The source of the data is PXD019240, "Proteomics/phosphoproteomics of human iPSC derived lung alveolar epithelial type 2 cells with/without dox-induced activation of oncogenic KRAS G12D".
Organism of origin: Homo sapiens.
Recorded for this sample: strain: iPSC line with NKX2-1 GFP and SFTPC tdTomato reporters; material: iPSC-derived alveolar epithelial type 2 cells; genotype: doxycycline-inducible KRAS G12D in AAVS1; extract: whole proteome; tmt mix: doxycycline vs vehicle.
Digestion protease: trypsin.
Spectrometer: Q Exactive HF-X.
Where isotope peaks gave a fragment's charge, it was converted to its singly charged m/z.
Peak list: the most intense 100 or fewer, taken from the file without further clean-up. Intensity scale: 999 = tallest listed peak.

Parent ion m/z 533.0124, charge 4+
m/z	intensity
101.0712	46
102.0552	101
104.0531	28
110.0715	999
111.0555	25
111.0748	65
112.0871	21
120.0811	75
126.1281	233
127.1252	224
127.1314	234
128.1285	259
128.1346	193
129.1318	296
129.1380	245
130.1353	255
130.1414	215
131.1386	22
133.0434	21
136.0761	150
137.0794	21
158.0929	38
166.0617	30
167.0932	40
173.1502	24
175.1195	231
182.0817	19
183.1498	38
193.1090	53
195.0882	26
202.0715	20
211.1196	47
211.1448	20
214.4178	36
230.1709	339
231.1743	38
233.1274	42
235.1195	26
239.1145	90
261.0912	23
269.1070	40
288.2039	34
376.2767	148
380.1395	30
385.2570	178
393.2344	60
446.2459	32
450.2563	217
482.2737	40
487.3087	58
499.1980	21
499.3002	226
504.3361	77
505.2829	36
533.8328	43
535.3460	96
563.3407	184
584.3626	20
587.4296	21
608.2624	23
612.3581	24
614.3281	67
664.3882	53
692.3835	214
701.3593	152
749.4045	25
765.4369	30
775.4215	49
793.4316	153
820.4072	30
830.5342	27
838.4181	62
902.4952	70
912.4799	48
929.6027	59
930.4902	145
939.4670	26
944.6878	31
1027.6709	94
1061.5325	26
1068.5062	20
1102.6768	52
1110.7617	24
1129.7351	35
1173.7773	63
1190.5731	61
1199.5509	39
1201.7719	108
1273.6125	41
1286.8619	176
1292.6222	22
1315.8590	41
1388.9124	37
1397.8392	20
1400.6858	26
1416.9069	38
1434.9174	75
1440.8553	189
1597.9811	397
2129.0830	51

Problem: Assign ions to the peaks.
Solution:
mz,ion
175.1195,y1
288.2039,y2
385.2570,y3
499.3002,y4
614.3281,y5
701.3593,y6
838.4181,y7
939.4670,y8
1068.5062,y9
1199.5509,y10
393.2344,b1
450.2563,b2
563.3407,b3
692.3835,b4
793.4316,b5
930.4902,b6
1061.5325,b7
1190.5731,b8
158.0929,y1-17
482.2737,y4-17
820.4072,y7-18
775.4215,b5-18
912.4799,b6-18
1273.6125,b9-18
535.3460,a3
664.3882,a4
765.4369,a5
902.4952,a6
183.1498,PL-28 internal
211.1196,TH-28 internal
211.1448,PL internal
239.1145,TH internal
261.0912,ME internal
269.1070,HM internal
499.1980,ETHM internal
102.0552,E immonium
104.0531,M immonium
110.0715,H immonium
112.0871,R-17 immonium
136.0761,Y immonium
230.1709,tag ion
126.1281,reporter
127.1252,reporter
127.1314,reporter
128.1285,reporter
128.1346,reporter
129.1318,reporter
129.1380,reporter
130.1353,reporter
130.1414,reporter
131.1386,reporter
111.0748,H immonium iso1
137.0794,Y immonium iso1
231.1743,tag ion iso1

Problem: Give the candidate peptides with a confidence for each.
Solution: (tmt)-YGLETHMETHSDNPLR, firm, 99%

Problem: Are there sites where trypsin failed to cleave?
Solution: No, none.

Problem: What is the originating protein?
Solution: Ras-responsive element-binding protein 1 (RREB1, Q92766), residues 221 to 236.

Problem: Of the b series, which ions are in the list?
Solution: b1, b2, b3, b4, b5, b6, b7 and b8.